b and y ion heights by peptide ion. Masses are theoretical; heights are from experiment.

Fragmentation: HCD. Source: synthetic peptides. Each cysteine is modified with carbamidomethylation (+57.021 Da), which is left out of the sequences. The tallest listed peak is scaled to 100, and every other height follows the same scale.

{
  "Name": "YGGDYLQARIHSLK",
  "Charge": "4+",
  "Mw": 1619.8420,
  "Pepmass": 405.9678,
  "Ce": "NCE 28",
  "ions": [
  {"mz": 147.113, "intensity": 36, "ann": "y1"},
  {"mz": 221.092, "intensity": 9, "ann": "b2"},
  {"mz": 260.197, "intensity": 8, "ann": "y2"},
  {"mz": 278.114, "intensity": 3, "ann": "b3"},
  {"mz": 318.194, "intensity": 2, "ann": "y8(3+)"},
  {"mz": 347.229, "intensity": 14, "ann": "y3"},
  {"mz": 355.889, "intensity": 4, "ann": "y9(3+)"},
  {"mz": 377.240, "intensity": 2, "ann": "y6(2+)"},
  {"mz": 393.140, "intensity": 24, "ann": "b4"},
  {"mz": 410.244, "intensity": 12, "ann": "y10(3+)"},
  {"mz": 412.759, "intensity": 34, "ann": "y7(2+)"},
  {"mz": 448.586, "intensity": 6, "ann": "y11(3+)"},
  {"mz": 467.593, "intensity": 6, "ann": "y12(3+)"},
  {"mz": 476.788, "intensity": 93, "ann": "y8(2+)"},
  {"mz": 484.288, "intensity": 5, "ann": "y4"},
  {"mz": 486.600, "intensity": 4, "ann": "y13(3+)"},
  {"mz": 533.330, "intensity": 100, "ann": "y9(2+)"},
  {"mz": 556.204, "intensity": 12, "ann": "b5"},
  {"mz": 597.372, "intensity": 3, "ann": "y5"},
  {"mz": 614.862, "intensity": 80, "ann": "y10(2+)"},
  {"mz": 672.375, "intensity": 46, "ann": "y11(2+)"},
  {"mz": 700.886, "intensity": 4, "ann": "y12(2+)"},
  {"mz": 824.510, "intensity": 4, "ann": "y7"},
  {"mz": 952.569, "intensity": 3, "ann": "y8"}
]
}

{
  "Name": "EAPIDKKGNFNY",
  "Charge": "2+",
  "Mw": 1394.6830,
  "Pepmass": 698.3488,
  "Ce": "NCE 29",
  "ions": [
  {"mz": 182.081, "intensity": 2, "ann": "y1"},
  {"mz": 201.087, "intensity": 7, "ann": "b2"},
  {"mz": 296.124, "intensity": 6, "ann": "y2"},
  {"mz": 298.140, "intensity": 3, "ann": "b3"},
  {"mz": 411.224, "intensity": 1, "ann": "b4"},
  {"mz": 435.727, "intensity": 1, "ann": "y7(2+)"},
  {"mz": 443.193, "intensity": 1, "ann": "y3"},
  {"mz": 477.256, "intensity": 1, "ann": "b9(2+)"},
  {"mz": 493.241, "intensity": 1, "ann": "y8(2+)"},
  {"mz": 526.251, "intensity": 1, "ann": "b5"},
  {"mz": 549.783, "intensity": 3, "ann": "y9(2+)"},
  {"mz": 550.790, "intensity": 1, "ann": "b10(2+)"},
  {"mz": 598.309, "intensity": 100, "ann": "y10(2+)"},
  {"mz": 607.812, "intensity": 5, "ann": "b11(2+)"},
  {"mz": 614.257, "intensity": 1, "ann": "y5"},
  {"mz": 633.828, "intensity": 10, "ann": "y11(2+)"},
  {"mz": 742.352, "intensity": 5, "ann": "y6"},
  {"mz": 782.441, "intensity": 1, "ann": "b7"},
  {"mz": 839.462, "intensity": 1, "ann": "b8"},
  {"mz": 870.447, "intensity": 8, "ann": "y7"},
  {"mz": 953.505, "intensity": 1, "ann": "b9"},
  {"mz": 985.474, "intensity": 15, "ann": "y8"},
  {"mz": 1098.558, "intensity": 5, "ann": "y9"},
  {"mz": 1100.573, "intensity": 1, "ann": "b10"},
  {"mz": 1195.611, "intensity": 8, "ann": "y10"}
]
}

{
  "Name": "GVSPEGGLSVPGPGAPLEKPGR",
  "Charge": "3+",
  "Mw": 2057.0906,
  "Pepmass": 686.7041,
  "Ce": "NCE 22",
  "ions": [
  {"mz": 157.097, "intensity": 19, "ann": "b2"},
  {"mz": 175.119, "intensity": 1, "ann": "y1"},
  {"mz": 229.148, "intensity": 1, "ann": "y4(2+)"},
  {"mz": 244.129, "intensity": 31, "ann": "b3"},
  {"mz": 329.193, "intensity": 3, "ann": "y3"},
  {"mz": 341.182, "intensity": 1, "ann": "b4"},
  {"mz": 398.737, "intensity": 15, "ann": "y7(2+)"},
  {"mz": 434.256, "intensity": 1, "ann": "y8(2+)"},
  {"mz": 457.288, "intensity": 2, "ann": "y4"},
  {"mz": 470.225, "intensity": 6, "ann": "b5"},
  {"mz": 511.293, "intensity": 7, "ann": "y10(2+)"},
  {"mz": 527.246, "intensity": 6, "ann": "b6"},
  {"mz": 539.804, "intensity": 3, "ann": "y11(2+)"},
  {"mz": 584.267, "intensity": 4, "ann": "b7"},
  {"mz": 586.331, "intensity": 1, "ann": "y5"},
  {"mz": 588.330, "intensity": 100, "ann": "y12(2+)"},
  {"mz": 637.864, "intensity": 16, "ann": "y13(2+)"},
  {"mz": 681.380, "intensity": 61, "ann": "y14(2+)"},
  {"mz": 697.352, "intensity": 9, "ann": "b8"},
  {"mz": 737.922, "intensity": 8, "ann": "y15(2+)"},
  {"mz": 766.433, "intensity": 13, "ann": "y16(2+)"},
  {"mz": 784.384, "intensity": 3, "ann": "b9"},
  {"mz": 794.944, "intensity": 26, "ann": "y17(2+)"},
  {"mz": 796.468, "intensity": 10, "ann": "y7"},
  {"mz": 859.465, "intensity": 9, "ann": "y18(2+)"},
  {"mz": 883.452, "intensity": 7, "ann": "b10"},
  {"mz": 907.992, "intensity": 46, "ann": "y19(2+)"},
  {"mz": 951.508, "intensity": 20, "ann": "y20(2+)"},
  {"mz": 1021.579, "intensity": 1, "ann": "y10"},
  {"mz": 1078.600, "intensity": 1, "ann": "y11"},
  {"mz": 1175.653, "intensity": 4, "ann": "y12"},
  {"mz": 1262.638, "intensity": 1, "ann": "b15"}
]
}

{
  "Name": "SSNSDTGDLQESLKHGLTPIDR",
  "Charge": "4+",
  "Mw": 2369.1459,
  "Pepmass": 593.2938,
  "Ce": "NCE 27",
  "ions": [
  {"mz": 175.071, "intensity": 63, "ann": "b2"},
  {"mz": 175.119, "intensity": 17, "ann": "y1"},
  {"mz": 250.645, "intensity": 18, "ann": "y4(2+)"},
  {"mz": 289.114, "intensity": 8, "ann": "b3"},
  {"mz": 290.146, "intensity": 1, "ann": "y2"},
  {"mz": 301.169, "intensity": 8, "ann": "y5(2+)"},
  {"mz": 376.146, "intensity": 11, "ann": "b4"},
  {"mz": 403.230, "intensity": 3, "ann": "y3"},
  {"mz": 412.907, "intensity": 2, "ann": "y11(3+)"},
  {"mz": 454.751, "intensity": 14, "ann": "y8(2+)"},
  {"mz": 455.921, "intensity": 2, "ann": "y12(3+)"},
  {"mz": 491.173, "intensity": 5, "ann": "b5"},
  {"mz": 498.607, "intensity": 7, "ann": "y13(3+)"},
  {"mz": 500.283, "intensity": 43, "ann": "y4"},
  {"mz": 518.799, "intensity": 7, "ann": "y9(2+)"},
  {"mz": 536.302, "intensity": 13, "ann": "y14(3+)"},
  {"mz": 574.644, "intensity": 5, "ann": "y15(3+)"},
  {"mz": 575.341, "intensity": 5, "ann": "y10(2+)"},
  {"mz": 592.221, "intensity": 3, "ann": "b6"},
  {"mz": 593.651, "intensity": 59, "ann": "y16(3+)"},
  {"mz": 601.330, "intensity": 18, "ann": "y5"},
  {"mz": 618.857, "intensity": 29, "ann": "y11(2+)"},
  {"mz": 627.334, "intensity": 65, "ann": "y17(3+)"},
  {"mz": 665.676, "intensity": 57, "ann": "y18(3+)"},
  {"mz": 683.378, "intensity": 51, "ann": "y12(2+)"},
  {"mz": 694.687, "intensity": 100, "ann": "y19(3+)"},
  {"mz": 714.414, "intensity": 3, "ann": "y6"},
  {"mz": 732.701, "intensity": 86, "ann": "y20(3+)"},
  {"mz": 747.407, "intensity": 36, "ann": "y13(2+)"},
  {"mz": 761.712, "intensity": 11, "ann": "y21(3+)"},
  {"mz": 764.269, "intensity": 11, "ann": "b8"},
  {"mz": 771.436, "intensity": 15, "ann": "y7"},
  {"mz": 803.949, "intensity": 16, "ann": "y14(2+)"},
  {"mz": 861.463, "intensity": 10, "ann": "y15(2+)"},
  {"mz": 889.973, "intensity": 32, "ann": "y16(2+)"},
  {"mz": 908.495, "intensity": 6, "ann": "y8"},
  {"mz": 940.497, "intensity": 20, "ann": "y17(2+)"},
  {"mz": 998.011, "intensity": 16, "ann": "y18(2+)"},
  {"mz": 1041.527, "intensity": 4, "ann": "y19(2+)"}
]
}

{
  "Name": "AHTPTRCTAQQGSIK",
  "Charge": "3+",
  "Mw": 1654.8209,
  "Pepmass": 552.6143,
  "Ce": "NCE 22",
  "ions": [
  {"mz": 147.113, "intensity": 3, "ann": "y1"},
  {"mz": 209.103, "intensity": 42, "ann": "b2"},
  {"mz": 310.151, "intensity": 25, "ann": "b3"},
  {"mz": 330.687, "intensity": 1, "ann": "y6(2+)"},
  {"mz": 498.738, "intensity": 1, "ann": "b9(2+)"},
  {"mz": 660.367, "intensity": 1, "ann": "y6"},
  {"mz": 673.846, "intensity": 72, "ann": "y12(2+)"},
  {"mz": 698.823, "intensity": 3, "ann": "b13(2+)"},
  {"mz": 724.370, "intensity": 100, "ann": "y13(2+)"},
  {"mz": 755.365, "intensity": 2, "ann": "b14(2+)"},
  {"mz": 792.899, "intensity": 1, "ann": "y14(2+)"}
]
}

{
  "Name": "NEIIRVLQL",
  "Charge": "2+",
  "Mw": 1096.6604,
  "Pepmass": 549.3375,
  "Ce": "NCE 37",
  "ions": [
  {"mz": 132.102, "intensity": 16, "ann": "y1"},
  {"mz": 244.093, "intensity": 58, "ann": "b2"},
  {"mz": 260.160, "intensity": 7, "ann": "y2"},
  {"mz": 313.685, "intensity": 5, "ann": "b5(2+)"},
  {"mz": 357.177, "intensity": 21, "ann": "b3"},
  {"mz": 373.245, "intensity": 1, "ann": "y3"},
  {"mz": 626.362, "intensity": 23, "ann": "b5"},
  {"mz": 628.414, "intensity": 35, "ann": "y5"},
  {"mz": 725.430, "intensity": 20, "ann": "b6"},
  {"mz": 741.498, "intensity": 100, "ann": "y6"},
  {"mz": 838.515, "intensity": 23, "ann": "b7"},
  {"mz": 854.582, "intensity": 94, "ann": "y7"},
  {"mz": 966.573, "intensity": 10, "ann": "b8"},
  {"mz": 983.625, "intensity": 7, "ann": "y8"}
]
}

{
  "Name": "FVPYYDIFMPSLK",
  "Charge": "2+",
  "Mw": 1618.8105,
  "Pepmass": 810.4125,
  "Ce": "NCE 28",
  "ions": [
  {"mz": 147.113, "intensity": 2, "ann": "y1"},
  {"mz": 247.144, "intensity": 8, "ann": "b2"},
  {"mz": 260.197, "intensity": 1, "ann": "y2"},
  {"mz": 344.197, "intensity": 1, "ann": "b3"},
  {"mz": 347.229, "intensity": 1, "ann": "y3"},
  {"mz": 444.282, "intensity": 17, "ann": "y4"},
  {"mz": 575.322, "intensity": 7, "ann": "y5"},
  {"mz": 638.818, "intensity": 1, "ann": "y10(2+)"},
  {"mz": 687.344, "intensity": 100, "ann": "y11(2+)"},
  {"mz": 722.391, "intensity": 15, "ann": "y6"},
  {"mz": 736.878, "intensity": 2, "ann": "y12(2+)"},
  {"mz": 835.475, "intensity": 7, "ann": "y7"},
  {"mz": 898.435, "intensity": 1, "ann": "b7"},
  {"mz": 950.502, "intensity": 14, "ann": "y8"},
  {"mz": 1113.565, "intensity": 30, "ann": "y9"},
  {"mz": 1276.628, "intensity": 9, "ann": "y10"},
  {"mz": 1373.681, "intensity": 25, "ann": "y11"}
]
}

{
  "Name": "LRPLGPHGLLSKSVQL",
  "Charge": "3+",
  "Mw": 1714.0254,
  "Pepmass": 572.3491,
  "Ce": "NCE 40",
  "ions": [
  {"mz": 132.102, "intensity": 61, "ann": "y1"},
  {"mz": 260.160, "intensity": 7, "ann": "y2"},
  {"mz": 270.192, "intensity": 17, "ann": "b2"},
  {"mz": 317.705, "intensity": 8, "ann": "b6(2+)"},
  {"mz": 386.235, "intensity": 42, "ann": "b7(2+)"},
  {"mz": 414.746, "intensity": 100, "ann": "b8(2+)"},
  {"mz": 471.288, "intensity": 58, "ann": "b9(2+)"},
  {"mz": 527.830, "intensity": 29, "ann": "b10(2+)"},
  {"mz": 537.351, "intensity": 73, "ann": "b5"},
  {"mz": 541.322, "intensity": 5, "ann": "y10(2+)"},
  {"mz": 571.346, "intensity": 8, "ann": "b11(2+)"},
  {"mz": 634.404, "intensity": 9, "ann": "b6"},
  {"mz": 635.393, "intensity": 7, "ann": "b12(2+)"},
  {"mz": 661.388, "intensity": 8, "ann": "y6"},
  {"mz": 678.909, "intensity": 8, "ann": "b13(2+)"},
  {"mz": 828.484, "intensity": 6, "ann": "b8"},
  {"mz": 1054.652, "intensity": 6, "ann": "b10"},
  {"mz": 1141.684, "intensity": 5, "ann": "b11"}
]
}

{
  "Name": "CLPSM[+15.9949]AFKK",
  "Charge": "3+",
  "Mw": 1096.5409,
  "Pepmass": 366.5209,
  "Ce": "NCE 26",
  "ions": [
  {"mz": 147.113, "intensity": 23, "ann": "y1"},
  {"mz": 274.122, "intensity": 13, "ann": "b2"},
  {"mz": 275.208, "intensity": 8, "ann": "y2"},
  {"mz": 364.194, "intensity": 6, "ann": "y6(2+)"},
  {"mz": 412.720, "intensity": 100, "ann": "y7(2+)"},
  {"mz": 422.276, "intensity": 8, "ann": "y3"},
  {"mz": 458.207, "intensity": 1, "ann": "b4"},
  {"mz": 469.262, "intensity": 3, "ann": "y8(2+)"},
  {"mz": 493.313, "intensity": 12, "ann": "y4"},
  {"mz": 640.349, "intensity": 9, "ann": "y5"},
  {"mz": 727.381, "intensity": 28, "ann": "y6"},
  {"mz": 824.433, "intensity": 3, "ann": "y7"}
]
}

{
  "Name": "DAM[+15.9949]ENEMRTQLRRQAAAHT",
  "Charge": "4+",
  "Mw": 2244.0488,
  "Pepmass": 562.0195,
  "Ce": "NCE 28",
  "ions": [
  {"mz": 120.066, "intensity": 30, "ann": "y1"},
  {"mz": 187.071, "intensity": 21, "ann": "b2"},
  {"mz": 334.107, "intensity": 4, "ann": "b3"},
  {"mz": 463.149, "intensity": 2, "ann": "b4"},
  {"mz": 513.948, "intensity": 5, "ann": "y13(3+)"},
  {"mz": 549.928, "intensity": 4, "ann": "b13(3+)"},
  {"mz": 594.976, "intensity": 17, "ann": "y15(3+)"},
  {"mz": 598.294, "intensity": 3, "ann": "y6"},
  {"mz": 637.990, "intensity": 61, "ann": "y16(3+)"},
  {"mz": 663.651, "intensity": 16, "ann": "b17(3+)"},
  {"mz": 687.002, "intensity": 100, "ann": "y17(3+)"},
  {"mz": 709.337, "intensity": 65, "ann": "b18(3+)"},
  {"mz": 710.681, "intensity": 5, "ann": "y18(3+)"}
]
}

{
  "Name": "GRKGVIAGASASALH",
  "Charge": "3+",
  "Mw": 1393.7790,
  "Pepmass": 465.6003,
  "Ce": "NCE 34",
  "ions": [
  {"mz": 156.077, "intensity": 100, "ann": "y1"},
  {"mz": 200.127, "intensity": 1, "ann": "b4(2+)"},
  {"mz": 214.130, "intensity": 3, "ann": "b2"},
  {"mz": 249.637, "intensity": 1, "ann": "y5(2+)"},
  {"mz": 249.661, "intensity": 4, "ann": "b5(2+)"},
  {"mz": 269.161, "intensity": 30, "ann": "y2"},
  {"mz": 293.153, "intensity": 2, "ann": "y6(2+)"},
  {"mz": 306.203, "intensity": 6, "ann": "b6(2+)"},
  {"mz": 328.672, "intensity": 1, "ann": "y7(2+)"},
  {"mz": 340.198, "intensity": 10, "ann": "y3"},
  {"mz": 341.722, "intensity": 4, "ann": "b7(2+)"},
  {"mz": 342.225, "intensity": 3, "ann": "b3"},
  {"mz": 370.232, "intensity": 3, "ann": "b8(2+)"},
  {"mz": 399.246, "intensity": 6, "ann": "b4"},
  {"mz": 405.751, "intensity": 2, "ann": "b9(2+)"},
  {"mz": 427.230, "intensity": 23, "ann": "y4"},
  {"mz": 449.267, "intensity": 2, "ann": "b10(2+)"},
  {"mz": 484.785, "intensity": 1, "ann": "b11(2+)"},
  {"mz": 498.315, "intensity": 20, "ann": "b5"},
  {"mz": 528.301, "intensity": 1, "ann": "b12(2+)"},
  {"mz": 563.820, "intensity": 1, "ann": "b13(2+)"},
  {"mz": 585.299, "intensity": 21, "ann": "y6"},
  {"mz": 611.399, "intensity": 10, "ann": "b6"},
  {"mz": 656.336, "intensity": 5, "ann": "y7"},
  {"mz": 682.436, "intensity": 7, "ann": "b7"},
  {"mz": 713.358, "intensity": 14, "ann": "y8"},
  {"mz": 739.457, "intensity": 7, "ann": "b8"},
  {"mz": 784.395, "intensity": 8, "ann": "y9"},
  {"mz": 810.494, "intensity": 2, "ann": "b9"},
  {"mz": 897.526, "intensity": 1, "ann": "b10"},
  {"mz": 968.564, "intensity": 1, "ann": "b11"},
  {"mz": 1055.596, "intensity": 1, "ann": "b12"},
  {"mz": 1126.633, "intensity": 1, "ann": "b13"}
]
}

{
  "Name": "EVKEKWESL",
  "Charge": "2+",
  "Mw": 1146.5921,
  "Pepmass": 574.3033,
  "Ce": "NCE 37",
  "ions": [
  {"mz": 132.102, "intensity": 80, "ann": "y1"},
  {"mz": 219.134, "intensity": 100, "ann": "y2"},
  {"mz": 229.118, "intensity": 10, "ann": "b2"},
  {"mz": 348.177, "intensity": 3, "ann": "y3"},
  {"mz": 357.213, "intensity": 7, "ann": "b3"},
  {"mz": 400.719, "intensity": 3, "ann": "b6(2+)"},
  {"mz": 460.248, "intensity": 20, "ann": "y7(2+)"},
  {"mz": 465.240, "intensity": 3, "ann": "b7(2+)"},
  {"mz": 486.256, "intensity": 19, "ann": "b4"},
  {"mz": 508.756, "intensity": 9, "ann": "b8(2+)"},
  {"mz": 509.782, "intensity": 4, "ann": "y8(2+)"},
  {"mz": 534.256, "intensity": 6, "ann": "y4"},
  {"mz": 662.351, "intensity": 28, "ann": "y5"},
  {"mz": 791.393, "intensity": 20, "ann": "y6"},
  {"mz": 800.430, "intensity": 7, "ann": "b6"},
  {"mz": 919.488, "intensity": 31, "ann": "y7"},
  {"mz": 929.473, "intensity": 4, "ann": "b7"},
  {"mz": 1016.505, "intensity": 3, "ann": "b8"}
]
}